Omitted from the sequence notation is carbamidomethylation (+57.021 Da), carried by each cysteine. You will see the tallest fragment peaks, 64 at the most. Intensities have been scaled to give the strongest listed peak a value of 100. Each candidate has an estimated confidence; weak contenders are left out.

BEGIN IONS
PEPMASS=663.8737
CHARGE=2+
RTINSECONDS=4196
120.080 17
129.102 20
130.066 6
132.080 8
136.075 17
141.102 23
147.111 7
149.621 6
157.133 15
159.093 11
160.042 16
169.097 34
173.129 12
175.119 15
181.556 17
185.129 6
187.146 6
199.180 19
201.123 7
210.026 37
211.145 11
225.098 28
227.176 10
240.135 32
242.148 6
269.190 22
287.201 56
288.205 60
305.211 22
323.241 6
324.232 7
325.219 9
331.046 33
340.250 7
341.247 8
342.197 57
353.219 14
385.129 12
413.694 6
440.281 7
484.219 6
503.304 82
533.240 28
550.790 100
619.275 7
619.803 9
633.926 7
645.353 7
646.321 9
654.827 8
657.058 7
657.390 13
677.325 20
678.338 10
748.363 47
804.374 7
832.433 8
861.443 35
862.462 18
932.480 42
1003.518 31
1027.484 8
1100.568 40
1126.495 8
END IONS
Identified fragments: 175.12 y1, 677.33 y5, 748.36 y6, 861.44 y7, 932.48 y8, 1003.52 y9, 1100.57 y10, 550.79 y10(2+), 227.18 b2, 324.23 b3, 199.18 a2, 240.14 internal PAA, 353.22 internal LPAA, 159.09 imm. W
Proposed peptides:
1. LLPAALACWGVR	0.99
Modifications: only the fixed ones
Chemical formula: C61H99N17O14S
Mass error: +3.8 ppm
Intensity explained: 33%
Backbone bonds with an ion: 7 of 11
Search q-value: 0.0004
Source protein: Mesothelin (MSLN, Q13421)
Species: Homo sapiens
Residues whose order the peaks leave open: C8-V11

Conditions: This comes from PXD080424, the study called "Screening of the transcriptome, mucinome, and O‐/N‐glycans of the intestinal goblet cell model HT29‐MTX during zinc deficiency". Sample species: Homo sapiens. For digestion, trypsin was used. Fragmentation: HCD; instrument: Orbitrap Eclipse.